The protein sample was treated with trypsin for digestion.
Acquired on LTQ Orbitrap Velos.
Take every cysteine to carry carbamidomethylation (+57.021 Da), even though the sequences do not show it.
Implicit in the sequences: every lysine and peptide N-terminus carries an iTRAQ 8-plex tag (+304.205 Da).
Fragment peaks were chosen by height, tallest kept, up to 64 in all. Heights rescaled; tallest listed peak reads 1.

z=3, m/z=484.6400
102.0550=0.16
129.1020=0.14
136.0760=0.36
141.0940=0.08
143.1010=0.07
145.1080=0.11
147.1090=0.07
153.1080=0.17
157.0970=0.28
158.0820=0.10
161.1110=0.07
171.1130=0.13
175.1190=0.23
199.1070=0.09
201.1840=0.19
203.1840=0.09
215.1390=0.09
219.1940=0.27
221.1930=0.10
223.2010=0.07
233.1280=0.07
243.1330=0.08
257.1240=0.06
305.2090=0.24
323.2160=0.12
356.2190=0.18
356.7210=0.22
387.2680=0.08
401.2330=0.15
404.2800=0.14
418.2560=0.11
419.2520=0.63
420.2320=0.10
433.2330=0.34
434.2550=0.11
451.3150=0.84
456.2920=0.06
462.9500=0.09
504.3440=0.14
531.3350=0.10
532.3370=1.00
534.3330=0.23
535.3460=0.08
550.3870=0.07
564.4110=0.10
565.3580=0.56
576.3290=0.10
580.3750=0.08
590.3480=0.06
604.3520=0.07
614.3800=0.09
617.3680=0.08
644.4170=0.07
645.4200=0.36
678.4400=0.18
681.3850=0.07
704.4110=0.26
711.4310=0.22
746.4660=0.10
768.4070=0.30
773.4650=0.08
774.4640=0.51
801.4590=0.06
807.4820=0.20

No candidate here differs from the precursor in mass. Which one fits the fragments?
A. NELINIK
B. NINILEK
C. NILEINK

NILEINK, labeled C.

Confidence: secure
Assignments: Imm-E at 102.06, whole tag at 305.21, b1 at 419.25, y1 at 451.32, a2 at 504.34, b2 at 532.34, y2 at 565.36, b3 at 645.42, y3 at 678.44, a4 at 746.47, b4 at 774.46, y4 at 807.48